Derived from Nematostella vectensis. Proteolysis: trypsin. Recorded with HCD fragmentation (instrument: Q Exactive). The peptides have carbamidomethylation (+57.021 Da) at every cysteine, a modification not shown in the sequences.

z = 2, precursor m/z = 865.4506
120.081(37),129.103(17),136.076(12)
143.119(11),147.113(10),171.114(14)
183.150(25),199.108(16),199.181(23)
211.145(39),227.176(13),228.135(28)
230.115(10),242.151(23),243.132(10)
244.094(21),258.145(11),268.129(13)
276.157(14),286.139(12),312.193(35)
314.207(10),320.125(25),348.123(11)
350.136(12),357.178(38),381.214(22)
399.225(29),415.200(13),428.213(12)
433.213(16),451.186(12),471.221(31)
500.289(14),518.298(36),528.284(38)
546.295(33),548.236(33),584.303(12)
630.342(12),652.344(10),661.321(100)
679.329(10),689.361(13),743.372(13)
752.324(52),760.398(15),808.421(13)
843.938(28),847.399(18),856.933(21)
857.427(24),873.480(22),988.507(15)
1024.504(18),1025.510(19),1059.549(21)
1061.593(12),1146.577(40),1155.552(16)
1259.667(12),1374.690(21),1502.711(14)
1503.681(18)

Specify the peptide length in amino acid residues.
16 residues in total.

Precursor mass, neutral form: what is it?
1728.887 Da, which is the difference m/z − 1.00728 multiplied by 2.

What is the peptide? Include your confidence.
[Carbamyl]-ALQDLSADLAAARDEK (85%); else anything else (15%)

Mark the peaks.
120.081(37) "none",129.103(17) "y1-H2O",136.076(12) "none"
143.119(11) "none",147.113(10) "y1",171.114(14) "none"
183.150(25) "none",199.108(16) "none",199.181(23) "none"
211.145(39) "none",227.176(13) "none",228.135(28) "b2"
230.115(10) "none",242.151(23) "none",243.132(10) "none"
244.094(21) "none",258.145(11) "y2-H2O",268.129(13) "none"
276.157(14) "y2",286.139(12) "none",312.193(35) "none"
314.207(10) "none",320.125(25) "none",348.123(11) "none"
350.136(12) "none",357.178(38) "internal LQD",381.214(22) "none"
399.225(29) "none",415.200(13) "none",428.213(12) "none"
433.213(16) "none",451.186(12) "none",471.221(31) "b4"
500.289(14) "none",518.298(36) "none",528.284(38) "none"
546.295(33) "none",548.236(33) "none",584.303(12) "b5"
630.342(12) "y12^2",652.344(10) "none",661.321(100) "none"
679.329(10) "y13-NH3^2",689.361(13) "y6",743.372(13) "y7-NH3"
752.324(52) "none",760.398(15) "y7",808.421(13) "y15^2"
843.938(28) "none",847.399(18) "none",856.933(21) "precursor-NH3^2"
857.427(24) "none",873.480(22) "y8",988.507(15) "y9"
1024.504(18) "b10-NH3",1025.510(19) "b10-NH3 iso1",1059.549(21) "y10"
1061.593(12) "none",1146.577(40) "y11",1155.552(16) "none"
1259.667(12) "y12",1374.690(21) "y13",1502.711(14) "none"
1503.681(18) "none"